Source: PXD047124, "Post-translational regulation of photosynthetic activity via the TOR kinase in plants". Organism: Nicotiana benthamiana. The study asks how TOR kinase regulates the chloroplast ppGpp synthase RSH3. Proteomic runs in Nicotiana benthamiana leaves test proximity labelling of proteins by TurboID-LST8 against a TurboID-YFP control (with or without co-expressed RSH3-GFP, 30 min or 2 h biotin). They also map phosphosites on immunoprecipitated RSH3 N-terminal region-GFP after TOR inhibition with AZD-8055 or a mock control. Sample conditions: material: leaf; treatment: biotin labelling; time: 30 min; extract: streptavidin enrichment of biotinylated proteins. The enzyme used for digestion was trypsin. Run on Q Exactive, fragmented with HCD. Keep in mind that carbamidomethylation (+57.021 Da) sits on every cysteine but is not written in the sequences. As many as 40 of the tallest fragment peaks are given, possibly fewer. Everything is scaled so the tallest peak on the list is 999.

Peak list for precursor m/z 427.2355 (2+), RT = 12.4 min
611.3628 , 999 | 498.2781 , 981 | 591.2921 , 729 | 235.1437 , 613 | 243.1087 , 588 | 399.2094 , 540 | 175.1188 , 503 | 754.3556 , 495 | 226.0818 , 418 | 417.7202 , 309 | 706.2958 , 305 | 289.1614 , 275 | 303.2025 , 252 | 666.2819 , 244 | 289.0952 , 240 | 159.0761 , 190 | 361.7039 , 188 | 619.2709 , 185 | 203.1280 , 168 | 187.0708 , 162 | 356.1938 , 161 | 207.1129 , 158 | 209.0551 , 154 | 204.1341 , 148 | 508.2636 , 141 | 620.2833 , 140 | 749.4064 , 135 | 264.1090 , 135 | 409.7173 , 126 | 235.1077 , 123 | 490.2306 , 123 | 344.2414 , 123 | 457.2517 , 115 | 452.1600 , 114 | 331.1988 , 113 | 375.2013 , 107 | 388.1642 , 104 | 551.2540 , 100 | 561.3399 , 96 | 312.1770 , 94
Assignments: y1+ 175.1188 | b2-NH3+ 226.0818 | b2+ 243.1087 | y2+ 312.1770 | b3+ 356.1938 | y6-NH3++ 361.7039 | y3+ 399.2094 | y4+ 498.2781 | y5+ 611.3628
Interpretation: NQLVSHR - 99%
Elemental formula: C35H60N14O11; Calculated monoisotopic mass: 852.4566 Da; Error: -0.2 ppm; Explained intensity: 41%; Bonds covered: 5 of 6; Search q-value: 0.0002; Measured neutral mass: 852.456 Da; Order not fixed by the main ion series: N1-Q2